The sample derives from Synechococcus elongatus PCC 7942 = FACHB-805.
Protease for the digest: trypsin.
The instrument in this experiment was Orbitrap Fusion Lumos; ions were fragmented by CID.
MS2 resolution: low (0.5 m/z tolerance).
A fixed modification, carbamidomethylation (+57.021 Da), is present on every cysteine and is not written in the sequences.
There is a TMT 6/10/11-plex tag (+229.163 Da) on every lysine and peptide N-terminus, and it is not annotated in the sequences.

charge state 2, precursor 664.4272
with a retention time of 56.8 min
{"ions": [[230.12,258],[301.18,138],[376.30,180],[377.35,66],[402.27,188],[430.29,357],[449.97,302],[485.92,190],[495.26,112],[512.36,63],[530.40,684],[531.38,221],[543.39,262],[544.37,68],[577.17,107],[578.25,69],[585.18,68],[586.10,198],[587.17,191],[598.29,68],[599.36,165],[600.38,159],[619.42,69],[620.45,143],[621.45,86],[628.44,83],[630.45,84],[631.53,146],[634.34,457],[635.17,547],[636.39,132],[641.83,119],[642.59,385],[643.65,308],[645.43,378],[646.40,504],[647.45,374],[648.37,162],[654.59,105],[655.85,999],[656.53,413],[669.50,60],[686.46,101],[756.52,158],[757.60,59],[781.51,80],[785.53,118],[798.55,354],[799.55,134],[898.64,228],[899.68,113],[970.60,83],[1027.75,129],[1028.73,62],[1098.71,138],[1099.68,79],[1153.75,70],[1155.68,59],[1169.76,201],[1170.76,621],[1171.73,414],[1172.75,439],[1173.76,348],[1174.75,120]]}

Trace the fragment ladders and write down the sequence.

Precursor m/z 664.4272, charge 2+, neutral mass 1326.840 Da.

Reading from the C-terminal end, the y series starts at water plus a proton (19.018):
y1 376.30: +357.28 = K(+229.16)
y3 530.40: +154.10 = a gap (could be G + P, in either order)
y4 686.46: +156.06 = R
y5 785.53: +99.07 = V
y6 898.64: +113.11 = L/I
y7 1027.75: +129.11 = E
The whole peptide (MH+) lies 300.10 above the last y ion, matching A with the terminal +229.16

b series, reading in from the N-terminus, initial value a proton (1.007):
b1 301.18: +300.17 = A with the terminal +229.16
b2 430.29: +129.11 = E
b3 543.39: +113.10 = L/I
b4 642.59: +99.20 = V
b5 798.55: +155.96 = R
Last b -> MH+ - H2O (whole peptide): 511.29 = a gap that this step does not resolve

Sequence with mass gaps: AELVR<gap 154.10>K. Read L as L or I.

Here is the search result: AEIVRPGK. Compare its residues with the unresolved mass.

154.10 Da is PG, whose residues add up to 154.074.
Peptide mass: 1326.839 Da (calculated).

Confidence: 99%
Interpreted peaks: 655.85 parent-H2O^2+ | 530.40 y3 | 642.59 b4 | 430.29 b2 | 798.55 b5 | 449.97 y6^2+ | 543.39 b3 | 898.64 y6 | 531.38 y3 isotope | 402.27 a2 | 376.30 y1 | 301.18 b1 | 799.55 b5 isotope | 1027.75 y7 | 785.53 y5 | 899.68 y6 isotope | 686.46 y4 | 781.51 b5-NH3 | 544.37 b3 isotope | 377.35 y1 isotope | 512.36 y3-H2O | 1028.73 y7 isotope | 669.50 y4-NH3